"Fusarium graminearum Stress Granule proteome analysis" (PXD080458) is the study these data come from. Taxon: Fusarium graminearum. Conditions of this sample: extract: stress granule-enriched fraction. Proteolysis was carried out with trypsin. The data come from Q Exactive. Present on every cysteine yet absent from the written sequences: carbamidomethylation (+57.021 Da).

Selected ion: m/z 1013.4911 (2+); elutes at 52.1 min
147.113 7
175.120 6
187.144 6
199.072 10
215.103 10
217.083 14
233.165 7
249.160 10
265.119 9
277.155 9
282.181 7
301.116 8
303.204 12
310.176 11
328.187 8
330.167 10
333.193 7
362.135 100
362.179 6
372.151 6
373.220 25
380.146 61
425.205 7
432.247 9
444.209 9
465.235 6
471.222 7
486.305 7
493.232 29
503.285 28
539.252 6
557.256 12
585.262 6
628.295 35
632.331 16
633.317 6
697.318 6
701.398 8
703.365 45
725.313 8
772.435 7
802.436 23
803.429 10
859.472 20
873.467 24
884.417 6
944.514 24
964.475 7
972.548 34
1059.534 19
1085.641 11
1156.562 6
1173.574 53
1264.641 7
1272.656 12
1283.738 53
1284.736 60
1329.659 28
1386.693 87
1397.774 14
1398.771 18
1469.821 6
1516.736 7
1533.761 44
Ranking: {"DTYLFGGVNDAAVAEAEGVK": "high, 99%"}
Mods: none; Backbone bonds with an ion: 17 of 19; Stretches of unproven order: D1-T2, G18-V19
Annotated peaks:
147.113,y1+
199.072,b2-H2O+
217.083,b2+
249.160,int(YL-CO)
265.119,int(TY)
277.155,int(YL)
301.116,int(NDA)
303.204,y3+
362.135,b3-H2O+
372.151,int(NDAA)
380.146,b3+
432.247,y4+
465.235,a4+
493.232,b4+
503.285,y5+
632.331,y6+
697.318,b6+
703.365,y7+
802.436,y8+
873.467,y9+
944.514,y10+
1059.534,y11+
1156.562,y12-NH3+
1173.574,y12+
1272.656,y13+
1329.659,y14+
1386.693,y15+
1516.736,y16-NH3+
1533.761,y16+